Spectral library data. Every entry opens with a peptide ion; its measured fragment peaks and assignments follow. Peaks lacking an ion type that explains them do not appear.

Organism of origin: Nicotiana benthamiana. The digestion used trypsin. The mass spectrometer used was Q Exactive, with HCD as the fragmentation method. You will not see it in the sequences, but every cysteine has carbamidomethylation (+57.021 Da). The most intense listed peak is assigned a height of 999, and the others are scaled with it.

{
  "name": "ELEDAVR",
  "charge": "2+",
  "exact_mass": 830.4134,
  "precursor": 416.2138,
  "mzs": [158.092, 171.112, 175.119, 215.139, 225.123, 243.133, 245.076, 257.160, 274.187, 345.223, 460.251, 571.281, 589.292],
  "intensities": [104, 105, 960, 999, 212, 103, 88, 97, 126, 440, 627, 340, 737],
  "label": ["y1-NH3", "internal-AV", "y1", "a2", "b2-H2O", "b2", "internal-ED", "y2-NH3", "y2", "y3", "y4", "y5-H2O", "y5"]
}
Estimated probability: 99%

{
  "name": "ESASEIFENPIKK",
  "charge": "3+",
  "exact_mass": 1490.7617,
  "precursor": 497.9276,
  "mzs": [189.086, 199.071, 217.081, 438.254, 485.348, 494.794, 599.387, 602.834, 638.355, 728.426, 875.499, 988.582],
  "intensities": [309, 525, 550, 465, 385, 640, 303, 295, 255, 747, 999, 244],
  "label": ["a2", "b2-H2O", "b2", "y7^2+", "y4", "y8^2+", "y5", "y10^2+", "y11^2+", "y6", "y7", "y8"]
}
Estimated probability: 99%